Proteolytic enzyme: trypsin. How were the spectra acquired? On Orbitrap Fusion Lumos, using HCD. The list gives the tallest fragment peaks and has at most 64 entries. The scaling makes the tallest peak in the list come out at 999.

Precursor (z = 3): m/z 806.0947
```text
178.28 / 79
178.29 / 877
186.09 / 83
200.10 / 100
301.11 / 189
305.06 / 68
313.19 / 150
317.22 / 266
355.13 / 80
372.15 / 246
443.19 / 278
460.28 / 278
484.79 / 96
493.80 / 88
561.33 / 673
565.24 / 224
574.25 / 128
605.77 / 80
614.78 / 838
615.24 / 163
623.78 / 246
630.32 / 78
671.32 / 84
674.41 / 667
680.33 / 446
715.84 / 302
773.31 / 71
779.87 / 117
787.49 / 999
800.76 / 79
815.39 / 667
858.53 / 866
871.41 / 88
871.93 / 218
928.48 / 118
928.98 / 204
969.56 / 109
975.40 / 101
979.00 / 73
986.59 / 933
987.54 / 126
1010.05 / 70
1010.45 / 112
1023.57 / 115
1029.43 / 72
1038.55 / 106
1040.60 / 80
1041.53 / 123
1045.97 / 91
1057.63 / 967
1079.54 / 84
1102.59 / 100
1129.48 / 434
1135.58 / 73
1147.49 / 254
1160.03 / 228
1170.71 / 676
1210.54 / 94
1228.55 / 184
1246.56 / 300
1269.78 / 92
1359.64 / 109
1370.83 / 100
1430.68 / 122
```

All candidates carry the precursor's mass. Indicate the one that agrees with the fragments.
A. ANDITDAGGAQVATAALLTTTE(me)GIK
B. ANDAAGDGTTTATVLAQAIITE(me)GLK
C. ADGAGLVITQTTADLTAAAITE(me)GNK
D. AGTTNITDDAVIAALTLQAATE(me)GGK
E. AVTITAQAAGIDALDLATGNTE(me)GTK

B, ANDAAGDGTTTATVLAQAIITE(me)GLK. Tally of matched b and y ions: 5 for A, 24 for B, 2 for C, 1 for D and 0 for E.

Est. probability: 90%
Ion assignments: 186.09 -> b2 | 200.10 -> internal AQ | 301.11 -> b3 | 313.19 -> internal LAQ | 317.22 -> y3 | 355.13 -> b4-NH3 | 372.15 -> b4 | 443.19 -> b5 | 460.28 -> y4 | 484.79 -> y9-H2O^2 | 493.80 -> y9^2 | 561.33 -> y5 | 615.24 -> b7 | 674.41 -> y6 | 773.31 -> b9 | 787.49 -> y7 | 858.53 -> y8 | 969.56 -> y9-NH3 | 975.40 -> b11 | 986.59 -> y9 | 987.54 -> y20^2 | 1040.60 -> y10-NH3 | 1057.63 -> y10 | 1129.48 -> b13-H2O | 1147.49 -> b13 | 1170.71 -> y11 | 1228.55 -> b14-H2O | 1246.56 -> b14 | 1269.78 -> y12 | 1359.64 -> b15 | 1370.83 -> y13 | 1430.68 -> b16